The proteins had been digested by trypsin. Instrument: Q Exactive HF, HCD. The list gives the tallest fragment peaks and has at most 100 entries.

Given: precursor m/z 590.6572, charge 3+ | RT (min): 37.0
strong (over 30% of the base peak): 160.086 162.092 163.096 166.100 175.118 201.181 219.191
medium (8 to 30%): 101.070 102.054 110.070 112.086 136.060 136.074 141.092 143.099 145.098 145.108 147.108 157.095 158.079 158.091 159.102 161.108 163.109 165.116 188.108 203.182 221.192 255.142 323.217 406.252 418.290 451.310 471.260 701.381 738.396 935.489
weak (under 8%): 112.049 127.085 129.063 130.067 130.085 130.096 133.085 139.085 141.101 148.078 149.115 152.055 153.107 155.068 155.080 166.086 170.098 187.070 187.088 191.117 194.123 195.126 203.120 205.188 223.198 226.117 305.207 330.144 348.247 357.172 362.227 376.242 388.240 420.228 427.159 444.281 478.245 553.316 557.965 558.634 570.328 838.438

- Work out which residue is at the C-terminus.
  Arginine, written R.

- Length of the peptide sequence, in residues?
  Length: 13 residues.

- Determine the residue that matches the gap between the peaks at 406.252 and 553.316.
  The gap is 147.064, which matches phenylalanine (F), residue mass 147.068.

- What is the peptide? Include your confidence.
  [iTRAQ8plex]-TFQGPPHGIQVER (0.99)

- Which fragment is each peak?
  y(1) 175.118; imm H 110.070; b(4) 738.396; imm Q 101.070; y(8) 935.489; b(1) 406.252; y(6) 701.381; imm E 102.054; y(1)-NH3 158.091; imm R-NH3 112.086; intact tag 305.207; y(7) 838.438; b(2) 553.316

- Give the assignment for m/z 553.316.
  m/z 553.316 corresponds to b(2), i.e. the first 2 residues (TF), charge 1+.

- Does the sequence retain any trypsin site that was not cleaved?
  No.

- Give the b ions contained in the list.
  b1, b2 and b4.

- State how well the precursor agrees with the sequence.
  We calculate m/z 590.6582, so the error is -1.7 ppm.